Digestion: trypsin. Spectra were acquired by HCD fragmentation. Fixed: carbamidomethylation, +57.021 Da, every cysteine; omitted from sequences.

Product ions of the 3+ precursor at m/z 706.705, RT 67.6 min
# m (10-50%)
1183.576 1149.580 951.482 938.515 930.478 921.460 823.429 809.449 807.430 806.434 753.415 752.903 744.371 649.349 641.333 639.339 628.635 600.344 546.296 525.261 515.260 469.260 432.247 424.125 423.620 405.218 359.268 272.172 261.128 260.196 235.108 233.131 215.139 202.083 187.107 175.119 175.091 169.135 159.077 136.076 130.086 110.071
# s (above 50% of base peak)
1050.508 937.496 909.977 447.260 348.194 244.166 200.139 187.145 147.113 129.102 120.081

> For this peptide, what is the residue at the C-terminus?
K (lysine).

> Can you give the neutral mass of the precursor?
Neutral mass = 3 × (m/z − 1.00728) = 2117.093 Da.

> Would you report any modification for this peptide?
None.

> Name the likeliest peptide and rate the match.
EGLSNINLKVEDFLNPSTK (high)

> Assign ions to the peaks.
120.081 [Imm-F]; 129.102 [y1-H2O]; 147.113 [y1]; 909.977 [y16^2+]; 1050.508 [y9]; 432.247 [y4]; 1149.580 [y10]; 921.460 [y8]; 130.086 [y1-NH3]; 752.903 [y13^2+]; 823.429 [b8-H2O]; 806.434 [y7]; 159.077 [a2]; 546.296 [y5]; 809.449 [y14^2+]; 639.339 [y11^2+]

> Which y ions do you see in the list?
y1, y4, y5, y7, y8, y9, y10, y11, y13, y14 and y16.

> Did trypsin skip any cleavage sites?
Yes, 1: after K9.

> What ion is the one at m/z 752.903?
That peak, m/z 752.903, is y13^2+: the last 13 residues (NLKVEDFLNPSTK), charge 2+.